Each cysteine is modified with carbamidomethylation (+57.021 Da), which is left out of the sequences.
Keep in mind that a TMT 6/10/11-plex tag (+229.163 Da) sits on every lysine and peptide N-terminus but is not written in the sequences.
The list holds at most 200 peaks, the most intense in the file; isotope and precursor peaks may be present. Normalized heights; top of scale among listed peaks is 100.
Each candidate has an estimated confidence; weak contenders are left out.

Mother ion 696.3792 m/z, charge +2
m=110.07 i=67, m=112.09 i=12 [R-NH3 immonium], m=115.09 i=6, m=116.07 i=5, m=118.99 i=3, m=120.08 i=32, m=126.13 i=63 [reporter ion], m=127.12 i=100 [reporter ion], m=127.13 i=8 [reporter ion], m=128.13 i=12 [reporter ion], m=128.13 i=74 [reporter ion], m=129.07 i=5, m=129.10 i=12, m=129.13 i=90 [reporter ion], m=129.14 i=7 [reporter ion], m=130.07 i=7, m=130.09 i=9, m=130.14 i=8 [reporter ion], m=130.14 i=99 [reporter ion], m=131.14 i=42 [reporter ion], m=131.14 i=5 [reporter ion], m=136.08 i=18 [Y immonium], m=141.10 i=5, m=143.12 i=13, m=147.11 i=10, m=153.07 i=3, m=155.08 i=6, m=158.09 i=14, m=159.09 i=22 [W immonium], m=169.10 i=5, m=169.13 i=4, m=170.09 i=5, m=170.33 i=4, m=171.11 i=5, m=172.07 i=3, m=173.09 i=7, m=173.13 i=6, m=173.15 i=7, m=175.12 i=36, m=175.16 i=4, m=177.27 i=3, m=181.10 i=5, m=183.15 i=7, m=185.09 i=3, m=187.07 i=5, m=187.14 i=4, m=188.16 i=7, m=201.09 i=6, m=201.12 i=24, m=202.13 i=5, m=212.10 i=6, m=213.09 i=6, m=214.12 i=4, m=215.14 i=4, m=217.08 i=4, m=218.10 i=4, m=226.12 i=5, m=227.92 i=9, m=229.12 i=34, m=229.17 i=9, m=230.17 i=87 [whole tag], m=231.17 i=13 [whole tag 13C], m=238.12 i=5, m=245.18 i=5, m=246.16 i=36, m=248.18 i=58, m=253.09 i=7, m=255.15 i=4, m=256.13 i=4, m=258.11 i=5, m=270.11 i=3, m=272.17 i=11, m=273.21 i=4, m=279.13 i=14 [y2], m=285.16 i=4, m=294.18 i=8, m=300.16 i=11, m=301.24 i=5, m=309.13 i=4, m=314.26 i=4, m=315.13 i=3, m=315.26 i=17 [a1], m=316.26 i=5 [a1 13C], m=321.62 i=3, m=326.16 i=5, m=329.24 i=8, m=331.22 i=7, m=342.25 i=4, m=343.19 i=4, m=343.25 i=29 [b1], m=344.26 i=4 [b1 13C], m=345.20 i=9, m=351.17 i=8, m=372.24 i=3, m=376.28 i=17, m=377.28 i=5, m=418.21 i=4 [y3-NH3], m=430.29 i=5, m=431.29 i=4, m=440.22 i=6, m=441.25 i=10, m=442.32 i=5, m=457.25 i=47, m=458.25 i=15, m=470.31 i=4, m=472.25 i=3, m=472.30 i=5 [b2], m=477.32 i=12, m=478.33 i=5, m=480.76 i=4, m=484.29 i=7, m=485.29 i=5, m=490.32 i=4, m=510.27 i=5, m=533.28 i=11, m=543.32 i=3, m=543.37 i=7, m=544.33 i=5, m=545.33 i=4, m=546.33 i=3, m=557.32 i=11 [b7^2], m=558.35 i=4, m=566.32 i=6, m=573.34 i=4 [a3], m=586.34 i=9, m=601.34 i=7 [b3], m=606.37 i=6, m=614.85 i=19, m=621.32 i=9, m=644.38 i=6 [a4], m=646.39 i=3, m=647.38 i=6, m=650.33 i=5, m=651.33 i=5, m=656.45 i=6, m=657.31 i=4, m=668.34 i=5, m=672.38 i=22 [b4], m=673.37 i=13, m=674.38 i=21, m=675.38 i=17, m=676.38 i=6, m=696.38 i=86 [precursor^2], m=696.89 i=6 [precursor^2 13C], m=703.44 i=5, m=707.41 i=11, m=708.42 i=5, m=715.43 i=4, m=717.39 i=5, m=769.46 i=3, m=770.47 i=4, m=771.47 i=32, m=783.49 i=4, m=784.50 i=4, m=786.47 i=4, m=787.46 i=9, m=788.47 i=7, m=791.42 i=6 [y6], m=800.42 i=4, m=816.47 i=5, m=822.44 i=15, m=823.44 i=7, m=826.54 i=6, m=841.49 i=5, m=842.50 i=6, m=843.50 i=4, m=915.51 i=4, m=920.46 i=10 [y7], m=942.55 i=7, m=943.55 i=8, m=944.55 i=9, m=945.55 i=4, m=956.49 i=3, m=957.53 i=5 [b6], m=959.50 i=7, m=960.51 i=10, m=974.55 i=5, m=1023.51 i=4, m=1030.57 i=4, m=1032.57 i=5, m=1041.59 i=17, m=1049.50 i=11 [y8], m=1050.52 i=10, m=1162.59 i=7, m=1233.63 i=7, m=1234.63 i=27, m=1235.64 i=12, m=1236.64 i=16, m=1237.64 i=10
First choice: LEEAVWRPY
Reliability: highly likely
Mods: only the fixed ones | Molecular formula: C63[13C]4H99N14[15N]O17 | Explained intensity: 41% | Cleavages seen: 6 of 8 | Species: Homo sapiens | Measured neutral mass: 1390.744 Da | Stretches of unproven order: V5-W6, P8-Y9

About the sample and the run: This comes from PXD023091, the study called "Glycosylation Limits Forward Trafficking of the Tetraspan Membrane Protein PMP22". organism=Homo sapiens. Peptides were generated by digestion with trypsin. Fragmentation by HCD.